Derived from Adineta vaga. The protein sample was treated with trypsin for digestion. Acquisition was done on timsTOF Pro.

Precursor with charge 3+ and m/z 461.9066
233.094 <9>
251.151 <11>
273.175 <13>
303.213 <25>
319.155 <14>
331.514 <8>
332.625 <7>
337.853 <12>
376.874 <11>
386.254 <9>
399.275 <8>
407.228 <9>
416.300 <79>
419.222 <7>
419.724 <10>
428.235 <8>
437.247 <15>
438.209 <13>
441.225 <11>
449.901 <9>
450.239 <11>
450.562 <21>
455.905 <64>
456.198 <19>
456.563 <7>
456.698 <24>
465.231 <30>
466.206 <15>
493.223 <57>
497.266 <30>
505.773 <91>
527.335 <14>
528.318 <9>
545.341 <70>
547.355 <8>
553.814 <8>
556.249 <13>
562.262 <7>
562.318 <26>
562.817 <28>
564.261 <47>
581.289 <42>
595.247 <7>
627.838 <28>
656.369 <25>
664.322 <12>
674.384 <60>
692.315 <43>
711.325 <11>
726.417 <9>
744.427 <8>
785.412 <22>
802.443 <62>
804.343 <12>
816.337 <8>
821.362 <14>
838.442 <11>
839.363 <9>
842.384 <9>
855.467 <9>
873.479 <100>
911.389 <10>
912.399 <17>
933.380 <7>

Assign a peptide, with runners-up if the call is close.
EMLHAQEEIKR - almost certain, 99%

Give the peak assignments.
233.094 = a2 | 251.151 = internal LH | 273.175 = y4(2+) | 303.213 = y2 | 399.275 = y3-NH3 | 416.300 = y3 | 428.235 = y7-H2O(2+) | 437.247 = y7(2+) | 455.905 = prec-H2O(3+) | 466.206 = internal HAQE | 493.223 = b4-H2O | 497.266 = y8-NH3(2+) | 505.773 = y8(2+) | 527.335 = y4-H2O | 528.318 = y4-NH3 | 545.341 = y4 | 562.318 = y9(2+) | 562.817 = y9(2+) M+1 | 564.261 = b5-H2O | 627.838 = y10(2+) | 656.369 = y5-H2O | 674.384 = y5 | 692.315 = b6-H2O | 785.412 = y6-NH3 | 802.443 = y6 | 821.362 = b7-H2O | 839.363 = b7 | 855.467 = y7-H2O | 873.479 = y7

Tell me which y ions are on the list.
y2, y3, y4, y5, y6, y7, y8, y9 and y10.

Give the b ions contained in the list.
b7.

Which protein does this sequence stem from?
26S proteasome regulatory subunit 6B (XAT740_LOCUS18852, A0A814PU19, Adineta ricciae), residues 71 to 81 (shared; other genes: 14).